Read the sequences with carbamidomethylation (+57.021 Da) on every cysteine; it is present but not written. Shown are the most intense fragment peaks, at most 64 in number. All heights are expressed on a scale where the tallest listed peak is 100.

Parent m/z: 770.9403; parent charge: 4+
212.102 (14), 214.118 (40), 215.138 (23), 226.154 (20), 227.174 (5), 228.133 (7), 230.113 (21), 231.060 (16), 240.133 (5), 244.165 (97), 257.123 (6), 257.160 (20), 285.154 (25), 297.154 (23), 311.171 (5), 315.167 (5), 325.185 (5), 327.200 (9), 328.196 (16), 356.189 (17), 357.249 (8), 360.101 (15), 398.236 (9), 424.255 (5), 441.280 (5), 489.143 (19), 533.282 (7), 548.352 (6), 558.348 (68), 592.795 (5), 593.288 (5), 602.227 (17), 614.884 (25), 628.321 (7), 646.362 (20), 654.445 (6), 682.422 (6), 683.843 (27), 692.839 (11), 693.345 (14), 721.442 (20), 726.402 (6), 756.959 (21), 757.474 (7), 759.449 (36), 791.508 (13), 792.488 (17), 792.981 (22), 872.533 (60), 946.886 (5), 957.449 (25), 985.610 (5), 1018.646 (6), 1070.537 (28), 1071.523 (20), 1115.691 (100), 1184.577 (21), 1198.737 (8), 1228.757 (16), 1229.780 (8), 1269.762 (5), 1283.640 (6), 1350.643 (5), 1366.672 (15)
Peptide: N(+0.98)DEELNKLLGGVTIAAGGVLPNIHAILLPK
Conf.: 98%
Calculated mass: 3079.7281 Da | Precursor mass error: +1.3 ppm | Bond coverage: 19 of 29 | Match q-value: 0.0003 | Organism: Phaeodactylum tricornutum | Measured neutral mass: 3079.732 Da | Stretches of unproven order: N1-D2, N6-L8, G17-V19, N22-I23, A25-L27, P29-K30
Assigned peaks: y2 +PK at 244.17, y3 +L at 357.25, y6 +AIL at 654.45, y7 +H at 791.51, y9 +NI at 1018.65, y10 +P at 1115.69, y10 2+ at 558.35, y11 +L at 1228.76, y11 2+ at 614.88, y14 2+ +GGV at 721.44, y15 2+ +A at 756.96, y16 2+ +A at 792.49, b2 +N(+0.98)D at 231.06, b3 +E at 360.10, b4 +E at 489.14, b5 +L at 602.23, b8 +NKL at 957.45, b9 +L at 1070.54, b11 +GG at 1184.58, b11 2+ at 592.80, b12 +V at 1283.64, b13 2+ +T at 692.84, y2-H2O at 226.15, b13-H2O at 1366.67, b13-H2O 2+ at 683.84, int PN at 212.10, int GGV at 214.12, int TI at 215.14, int LL at 227.17, int LN at 228.13, int AAGG at 257.12, int AGGV at 285.15, int GGVT at 315.17, int LPN at 325.19, int LGGV at 327.20, int VLPN at 424.26, int PNIHA at 533.28, int PNIHAI at 646.36, b13 2+ isotope at 693.35

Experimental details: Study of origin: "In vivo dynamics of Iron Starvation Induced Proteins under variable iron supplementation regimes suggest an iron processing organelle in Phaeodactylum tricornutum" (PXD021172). Sample source (organism): Phaeodactylum tricornutum. Recorded for this sample: material: cells. The protein sample was treated with trypsin for digestion. Data were collected on Q Exactive Plus.